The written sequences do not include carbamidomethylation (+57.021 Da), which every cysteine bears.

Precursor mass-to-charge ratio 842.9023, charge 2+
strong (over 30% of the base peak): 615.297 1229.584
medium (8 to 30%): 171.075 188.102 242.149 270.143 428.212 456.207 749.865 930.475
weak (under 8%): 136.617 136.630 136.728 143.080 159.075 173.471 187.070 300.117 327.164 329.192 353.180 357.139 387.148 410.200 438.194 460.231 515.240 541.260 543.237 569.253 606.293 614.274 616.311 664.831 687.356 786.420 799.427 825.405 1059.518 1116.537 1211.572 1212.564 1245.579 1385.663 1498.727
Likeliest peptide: GEP(+15.99)GVP(+15.99)GESGVAGVMGPR
Estimated confidence: 0.90
Runners-up: none
Modified residues: oxidation on P3 and oxidation on P6
Elemental formula: C69H113N21O26S
Theoretical neutral mass: 1683.7886 Da
Intensity explained: 84%
Backbone bonds with an ion: 11 of 17
Peak assignments: internal P(+15.99)G-CO = 143.08; a2+ = 159.08; internal P(+15.99)G = 171.08; b2+ = 187.07; internal P(+15.99)GV = 270.14; b3+ = 300.12; internal GVP(+15.99)G = 327.16; y3+ = 329.19; b4+ = 357.14; internal P(+15.99)GES = 387.15; a5+ = 428.21; b5-H2O+ = 438.19; b5+ = 456.21; y4+ = 460.23; a6+ = 541.26; internal P(+15.99)GESGV = 543.24; b6+ = 569.25; y13-H2O++ = 606.29; y13++ = 615.30; y14++ = 664.83; y7+ = 687.36; y16++ = 749.87; y8+ = 786.42; y10+ = 930.48; y11+ = 1059.52; y12+ = 1116.54; y13-H2O+ = 1211.57; y13-NH3+ = 1212.56; y13+ = 1229.58; y16+ = 1498.73

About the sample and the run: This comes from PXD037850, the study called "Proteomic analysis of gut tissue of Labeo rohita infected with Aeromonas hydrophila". Organism of origin: Labeo rohita. Sample conditions: material: intestine tissue; treatment: vehicle (PBS injection); time: 48 hours post infection. Digestion protease: trypsin. Data were collected with HCD fragmentation on Orbitrap Fusion.